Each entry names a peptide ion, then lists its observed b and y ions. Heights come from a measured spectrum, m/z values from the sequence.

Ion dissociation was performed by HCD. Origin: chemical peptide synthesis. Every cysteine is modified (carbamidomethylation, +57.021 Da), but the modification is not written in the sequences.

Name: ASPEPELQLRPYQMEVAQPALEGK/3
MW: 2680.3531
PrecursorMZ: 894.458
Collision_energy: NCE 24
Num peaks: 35
147.113 1 y1
159.076 4 b2
204.134 3 y2
256.129 2 b3
333.177 2 y3
385.172 11 b4
446.261 1 y4
611.267 1 b6
614.351 14 y6
724.351 1 b7
742.409 3 y7
755.388 1 b13++
780.890 3 y14++
813.446 8 y8
820.909 1 b14++
852.410 1 b8
858.941 6 y15++
885.430 2 b15++
912.515 6 y9
915.483 6 y16++
934.964 2 b16++
965.494 1 b9
970.483 1 b17++
979.512 8 y17++
1034.512 1 b18++
1036.054 6 y18++
1041.557 3 y10
1100.575 3 y19++
1121.595 1 b10
1149.102 100 y20++
1172.598 3 y11
1213.623 6 y21++
1262.149 11 y22++
1305.665 1 y23++
1560.773 1 y14

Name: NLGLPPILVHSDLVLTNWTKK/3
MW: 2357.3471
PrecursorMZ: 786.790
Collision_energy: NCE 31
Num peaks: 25
147.113 2 y1
228.134 43 b2
275.208 2 y2
285.156 39 b3
376.255 2 y3
389.216 1 y6++
398.240 6 b4
562.335 1 y4
609.348 1 y10++
676.378 1 y5
721.394 2 y12++
777.425 3 y6
827.470 2 y14++
884.012 1 y15++
890.509 3 y7
932.538 6 y16++
981.065 100 y17++
989.578 1 y8
1037.607 3 y18++
1066.117 14 y19++
1102.662 2 y9
1217.689 2 y10
1304.721 3 y11
1441.780 5 y12
1540.848 2 y13

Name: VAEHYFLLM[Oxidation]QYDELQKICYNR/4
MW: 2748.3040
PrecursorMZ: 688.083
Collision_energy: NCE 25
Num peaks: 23
171.113 11 b2
175.119 13 y1
219.111 5 b4++
487.261 15 b8++
547.792 13 y8++
560.778 23 b9++
592.940 21 y13+++
612.314 10 y9++
624.808 8 b10++
630.634 18 y14+++
668.329 15 y15+++
669.827 67 y10++
725.340 15 y5
747.346 29 b6
751.359 100 y11++
815.388 89 y12++
817.393 9 y18+++
853.435 15 y6
860.430 71 b7
888.906 56 y13++
945.448 16 y14++
973.514 44 b8
1120.550 22 b9